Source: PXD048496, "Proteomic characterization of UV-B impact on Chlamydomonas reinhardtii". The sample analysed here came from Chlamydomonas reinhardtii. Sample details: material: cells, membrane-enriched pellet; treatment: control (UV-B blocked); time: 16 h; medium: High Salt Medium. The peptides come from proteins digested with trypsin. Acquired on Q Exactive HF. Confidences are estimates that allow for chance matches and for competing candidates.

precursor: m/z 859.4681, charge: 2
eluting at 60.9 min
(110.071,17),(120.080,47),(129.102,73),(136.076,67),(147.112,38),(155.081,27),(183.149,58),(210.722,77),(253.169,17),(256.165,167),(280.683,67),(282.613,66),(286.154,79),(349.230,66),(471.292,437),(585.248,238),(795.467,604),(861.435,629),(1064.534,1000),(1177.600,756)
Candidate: GVVVWIGSGYTQPNLK
Reliability: 90%
Mods: none | Chemical formula: C80H124N20O22 | Precursor error: +1.0 ppm | Explained intensity: 41% | Protein's organism: Chlamydomonas reinhardtii | Observed mass: 1716.922 Da | Order taken from the database: G1-V3, V4-I6, G7-Q12, P13-L15
Annotation:
* 129.102 = a(2)+
* 136.076 = imm. Y
* 147.112 = y(1)+
* 256.165 = b(3)+
* 286.154 = VW internal
* 471.292 = y(4)+
* 1064.534 = y(10)+